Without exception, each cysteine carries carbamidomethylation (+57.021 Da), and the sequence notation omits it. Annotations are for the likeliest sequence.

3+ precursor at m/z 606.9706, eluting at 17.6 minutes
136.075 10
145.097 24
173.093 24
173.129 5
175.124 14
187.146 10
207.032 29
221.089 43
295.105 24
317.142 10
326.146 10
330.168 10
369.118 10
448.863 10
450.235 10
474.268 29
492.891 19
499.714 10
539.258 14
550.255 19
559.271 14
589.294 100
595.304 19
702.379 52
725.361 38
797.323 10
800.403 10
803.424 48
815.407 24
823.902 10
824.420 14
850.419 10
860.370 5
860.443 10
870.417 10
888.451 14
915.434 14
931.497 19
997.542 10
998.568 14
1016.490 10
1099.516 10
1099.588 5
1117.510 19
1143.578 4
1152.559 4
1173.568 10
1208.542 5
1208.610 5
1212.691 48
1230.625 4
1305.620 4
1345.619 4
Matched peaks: 474.268 y4 | 589.294 y5 +D | 702.379 y6 +L | 803.424 y7 +T | 931.497 y8 +Q | 1208.610 y10 +NY | 823.902 y14++ | 173.093 b2 +TA | 725.361 b7 | 1016.490 b9 +YQ | 1117.510 b10 +T | 559.271 b10++ | 1230.625 b11 +L | 1345.619 b12 +D | 539.258 y9-NH3++ | 815.407 y14-NH3++ | 850.419 y15-H2O++ | 870.417 b8-H2O | 1099.516 b10-H2O | 550.255 b10-H2O++ | 145.097 a2 | 326.146 internal TSH | 330.168 internal TLD | 136.075 imm Y
Match: TATSHINYQTLDEVAR (very high)
Mods: none
Theoretical neutral mass: 1817.8908 Da
Cleavages seen: 8 of 15
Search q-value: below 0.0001

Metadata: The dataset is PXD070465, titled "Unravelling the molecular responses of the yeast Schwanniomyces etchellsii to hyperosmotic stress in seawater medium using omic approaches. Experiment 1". Experimental condition: organism: Schwanniomyces etchellsii; strain: CECT 11406; material: yeast cells. Protease: trypsin. Spectra were acquired on TripleTOF 6600+.